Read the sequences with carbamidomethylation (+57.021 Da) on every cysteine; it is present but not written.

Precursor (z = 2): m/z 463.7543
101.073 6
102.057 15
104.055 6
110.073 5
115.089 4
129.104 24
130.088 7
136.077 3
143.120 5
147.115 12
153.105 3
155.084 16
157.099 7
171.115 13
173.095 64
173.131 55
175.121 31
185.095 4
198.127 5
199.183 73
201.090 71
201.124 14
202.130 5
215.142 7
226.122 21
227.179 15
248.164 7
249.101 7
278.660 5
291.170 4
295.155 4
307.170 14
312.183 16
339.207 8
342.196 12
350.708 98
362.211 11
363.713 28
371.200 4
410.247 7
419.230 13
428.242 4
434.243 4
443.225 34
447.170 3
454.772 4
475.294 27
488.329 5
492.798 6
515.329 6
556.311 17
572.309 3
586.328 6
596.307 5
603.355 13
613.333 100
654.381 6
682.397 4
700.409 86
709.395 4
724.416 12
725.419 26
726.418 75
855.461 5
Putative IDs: {"AELGLMHR": 0.99}
Chemical formula: C39H67N13O11S; Calculated mass: 925.4804 Da; Mass error: +14.7 ppm; Share of listed intensity explained: 45%; Bond coverage: 7 of 7; Organism: Brochothrix thermosphacta; Neutral mass: 925.494 Da; Termini: one end was not made by the enzyme; Order not fixed by the main ion series: none
What each peak is:
- y1 +R, 175.121
- y2 +H, 312.183
- y3 +M, 443.225
- y4 +L, 556.311
- y4^2+, 278.660
- y5 +G, 613.333
- y5^2+, 307.170
- y6 +L, 726.418
- y6^2+, 363.713
- y7 +E, 855.461
- b2 +AE, 201.090
- b4 +LG, 371.200
- y2-NH3, 295.155
- y5-NH3, 596.307
- y6-NH3, 709.395
- y7-H2O^2+, 419.230
- a2, 173.095
- int LG-CO, 143.120
- int LG, 171.115
- imm. E, 102.057
- imm. M, 104.055
- imm. H, 110.073

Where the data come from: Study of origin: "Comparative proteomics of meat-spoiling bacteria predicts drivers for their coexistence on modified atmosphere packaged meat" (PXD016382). Sample conditions: material: bacterial cells; medium: meat simulation medium; time: exponential growth phase. The peptides come from proteins digested with trypsin. Mass spectrometer: Q Exactive HF-X. Fragmentation method: HCD.